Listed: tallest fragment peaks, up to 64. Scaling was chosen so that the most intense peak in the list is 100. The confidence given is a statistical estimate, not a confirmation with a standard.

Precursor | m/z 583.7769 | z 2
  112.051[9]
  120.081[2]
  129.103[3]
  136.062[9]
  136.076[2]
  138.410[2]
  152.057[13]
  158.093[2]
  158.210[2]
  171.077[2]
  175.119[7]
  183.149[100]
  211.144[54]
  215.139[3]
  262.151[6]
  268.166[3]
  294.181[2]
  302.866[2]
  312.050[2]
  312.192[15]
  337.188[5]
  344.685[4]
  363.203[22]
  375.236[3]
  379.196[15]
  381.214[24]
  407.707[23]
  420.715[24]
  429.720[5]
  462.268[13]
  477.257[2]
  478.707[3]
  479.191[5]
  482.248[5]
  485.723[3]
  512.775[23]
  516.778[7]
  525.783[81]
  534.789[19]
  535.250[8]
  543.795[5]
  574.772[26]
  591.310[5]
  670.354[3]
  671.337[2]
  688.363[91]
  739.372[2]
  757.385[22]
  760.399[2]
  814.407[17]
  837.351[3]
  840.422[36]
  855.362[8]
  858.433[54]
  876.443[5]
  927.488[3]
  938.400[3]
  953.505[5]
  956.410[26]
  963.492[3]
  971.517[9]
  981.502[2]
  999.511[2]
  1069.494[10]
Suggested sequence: PLTS[Phospho]PESLSR (near certain)
Mods: phosphorylation on S4
Theoretical neutral mass: 1165.5380 Da
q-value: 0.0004
Protein's organism: Homo sapiens
Residues whose order the peaks leave open: none
Assignments:
  112.051[9] none
  120.081[2] none
  129.103[3] none
  136.062[9] none
  136.076[2] none
  138.410[2] none
  152.057[13] none
  158.093[2] y1-NH3
  158.210[2] none
  171.077[2] none
  175.119[7] y1
  183.149[100] a2
  211.144[54] b2
  215.139[3] internal LT
  262.151[6] y2
  268.166[3] none
  294.181[2] b3-H2O
  302.866[2] none
  312.050[2] none
  312.192[15] b3
  337.188[5] none
  344.685[4] y6^2
  363.203[22] none
  375.236[3] y3
  379.196[15] y7-H3PO4^2
  381.214[24] b4-H3PO4
  407.707[23] none
  420.715[24] none
  429.720[5] y8-H3PO4^2
  462.268[13] y4
  477.257[2] none
  478.707[3] y8^2
  479.191[5] b4
  482.248[5] none
  485.723[3] none
  512.775[23] none
  516.778[7] none
  525.783[81] none
  534.789[19] precursor-H3PO4^2
  535.250[8] y9^2
  543.795[5] none
  574.772[26] precursor-H2O^2
  591.310[5] y5
  670.354[3] y6-H2O
  671.337[2] y6-NH3
  688.363[91] y6
  739.372[2] none
  757.385[22] y7-H3PO4
  760.399[2] none
  814.407[17] none
  837.351[3] y7-H2O
  840.422[36] none
  855.362[8] y7
  858.433[54] y8-H3PO4
  876.443[5] none
  927.488[3] none
  938.400[3] y8-H2O
  953.505[5] none
  956.410[26] y8
  963.492[3] none
  971.517[9] y9-H3PO4
  981.502[2] none
  999.511[2] none
  1069.494[10] y9

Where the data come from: The sample was taken from Homo sapiens. The sample: material: brain tissue, entorhinal cortex; clinical group: Alzheimer's disease (Braak stage III-IV); extract: Fe(III)-IMAC phosphopeptide enrichment. Protease for the digest: trypsin. Mass spectrometer Q Exactive HF, fragmentation HCD.